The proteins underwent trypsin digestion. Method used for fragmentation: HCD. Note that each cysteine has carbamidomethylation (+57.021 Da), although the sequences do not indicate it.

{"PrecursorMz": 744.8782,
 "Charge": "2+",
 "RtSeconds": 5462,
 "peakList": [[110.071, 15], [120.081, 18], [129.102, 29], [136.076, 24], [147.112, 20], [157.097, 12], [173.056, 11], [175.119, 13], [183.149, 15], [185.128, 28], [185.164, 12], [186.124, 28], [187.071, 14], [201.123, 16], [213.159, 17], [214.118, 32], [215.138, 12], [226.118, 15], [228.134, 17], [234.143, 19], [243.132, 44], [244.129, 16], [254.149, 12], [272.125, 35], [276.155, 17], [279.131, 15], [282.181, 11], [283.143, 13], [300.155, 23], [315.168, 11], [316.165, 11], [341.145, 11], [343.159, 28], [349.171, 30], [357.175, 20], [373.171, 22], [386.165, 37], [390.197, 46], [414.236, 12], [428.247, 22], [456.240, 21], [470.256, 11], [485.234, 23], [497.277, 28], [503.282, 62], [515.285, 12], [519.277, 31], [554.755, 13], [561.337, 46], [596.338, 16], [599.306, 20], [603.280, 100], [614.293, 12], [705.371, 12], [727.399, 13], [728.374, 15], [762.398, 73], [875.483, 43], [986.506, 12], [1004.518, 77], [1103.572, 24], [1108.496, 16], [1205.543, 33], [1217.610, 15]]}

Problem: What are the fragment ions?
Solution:
147.112  y1
234.143  y2
349.171  y3
519.277  y5
705.371  y7
762.398  y8
875.483  y9
1004.518  y10
173.056  b2
272.125  b3
386.165  b4
485.234  b5
129.102  y1-H2O
986.506  y10-H2O
244.129  a3
300.155  int. EIG
343.159  int. NVE
373.171  int. GIDS

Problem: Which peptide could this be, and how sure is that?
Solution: DGVNVEIGSVGIDSK - near certain, 99%

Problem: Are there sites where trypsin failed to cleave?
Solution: Zero.

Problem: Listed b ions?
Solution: b2, b3, b4 and b5.

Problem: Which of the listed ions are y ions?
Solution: y1, y2, y3, y5, y7, y8, y9 and y10.

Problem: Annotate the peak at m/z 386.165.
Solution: Assignment for m/z 386.165: b4, i.e. the first 4 residues (DGVN), charge 1+.